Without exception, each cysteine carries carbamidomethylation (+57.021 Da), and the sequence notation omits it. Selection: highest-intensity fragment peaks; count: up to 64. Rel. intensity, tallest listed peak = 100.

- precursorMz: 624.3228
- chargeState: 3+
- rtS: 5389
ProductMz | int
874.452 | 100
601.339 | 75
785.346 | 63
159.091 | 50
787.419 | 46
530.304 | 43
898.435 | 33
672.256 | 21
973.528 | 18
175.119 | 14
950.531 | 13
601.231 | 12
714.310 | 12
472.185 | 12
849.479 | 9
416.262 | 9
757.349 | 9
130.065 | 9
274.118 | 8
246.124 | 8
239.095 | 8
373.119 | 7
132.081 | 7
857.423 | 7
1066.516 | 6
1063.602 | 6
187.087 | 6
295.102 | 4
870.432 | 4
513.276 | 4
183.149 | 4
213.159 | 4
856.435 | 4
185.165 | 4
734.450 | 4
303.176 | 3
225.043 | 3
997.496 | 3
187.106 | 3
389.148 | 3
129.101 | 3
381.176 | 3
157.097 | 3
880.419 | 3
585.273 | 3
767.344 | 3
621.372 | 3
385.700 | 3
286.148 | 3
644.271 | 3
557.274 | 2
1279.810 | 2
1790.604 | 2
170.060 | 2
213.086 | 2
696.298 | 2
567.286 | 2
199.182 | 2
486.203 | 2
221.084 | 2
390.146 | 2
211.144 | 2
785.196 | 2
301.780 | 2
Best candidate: LPDCVEAIVSWANLQR
Assignment confidence: 0.99
Theoretical neutral mass: 1869.9407 Da
Precursor error: +3.1 ppm
Backbone bonds with an ion: 13 of 15
From protein: Pre-mRNA-processing factor 39 (SMACR_04574, A0A8S9A5R6)
Position in protein: 378-393
Taxon: Sordaria macrospora
Observed mass: 1869.947 Da
Annotation:
159.091,imm. W
175.119,y1+
183.149,a2+
185.165,internal IV-CO
187.106,internal VS
211.144,b2+
213.086,internal PD
213.159,internal IV
246.124,internal SW-CO
274.118,internal SW
286.148,y2-NH3+
303.176,y2+
373.119,internal PDC
385.700,y6-NH3++
389.148,internal CVE
416.262,y3+
472.185,internal PDCV
486.203,b4+
513.276,y4-NH3+
530.304,y4+
557.274,a5+
585.273,b5+
601.231,internal PDCVE
601.339,y5+
696.298,b6-H2O+
714.310,b6+
757.349,a7+
767.344,b7-H2O+
785.346,b7+
787.419,y6+
856.435,y7-H2O+
857.423,y7-NH3+
870.432,y15-H2O++
874.452,y7+
880.419,b8-H2O+
898.435,b8+
973.528,y8+
997.496,b9+
1066.516,b10-H2O+

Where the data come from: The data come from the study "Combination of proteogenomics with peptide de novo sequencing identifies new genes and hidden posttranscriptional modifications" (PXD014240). The sample originates from Sordaria macrospora. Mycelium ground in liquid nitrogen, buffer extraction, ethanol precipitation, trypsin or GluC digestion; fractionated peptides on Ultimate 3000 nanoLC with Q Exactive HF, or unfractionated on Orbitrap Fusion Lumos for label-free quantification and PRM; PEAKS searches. Sample conditions: strain: R19027 (wild type); genotype: wild type; genome: PRJNA391581; material: mycelium; time: 7 days; medium: BMM liquid medium; method: trypsin digestion, pH 8. Enzyme used for proteolysis: trypsin.